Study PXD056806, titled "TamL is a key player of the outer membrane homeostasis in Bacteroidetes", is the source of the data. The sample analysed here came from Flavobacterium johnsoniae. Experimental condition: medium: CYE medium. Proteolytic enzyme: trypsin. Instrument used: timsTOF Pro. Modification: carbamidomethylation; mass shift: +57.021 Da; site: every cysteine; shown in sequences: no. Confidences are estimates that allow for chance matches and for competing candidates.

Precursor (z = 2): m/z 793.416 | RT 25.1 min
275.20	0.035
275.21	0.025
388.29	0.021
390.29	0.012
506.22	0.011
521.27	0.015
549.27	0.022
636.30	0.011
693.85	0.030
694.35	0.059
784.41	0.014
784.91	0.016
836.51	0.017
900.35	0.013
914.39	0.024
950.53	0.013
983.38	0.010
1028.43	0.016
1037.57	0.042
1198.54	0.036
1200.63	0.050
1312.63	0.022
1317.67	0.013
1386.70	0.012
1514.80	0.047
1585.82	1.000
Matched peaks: 275.21 [y2], 388.29 [y3], 950.53 [y8], 1037.57 [y9], 1200.63 [y10], 1386.70 [y12], 693.85 [y12(2+)], 1514.80 [y13], 549.27 [b5], 636.30 [b6], 914.39 [b8], 1028.43 [b9], 1198.54 [b11], 521.27 [a5], 784.41 [precursor-18(2+)], 784.91 [precursor-17(2+)], 1585.82 [precursor]
Proposed peptides: {"AKADYSDYNAVIKK": "near certain"}
Mods: none | Molecular formula: C71H112N18O23 | Monoisotopic mass: 1584.8148 Da | Intensity explained: 88% | Cleavages seen: 9 of 13 | Protein: Hypothetical lipoprotein (Fjoh_2342, A5FHF7) | Observed mass: 1584.817 Da | Residues whose order the peaks leave open: A3-D4, D7-Y8, A10-V11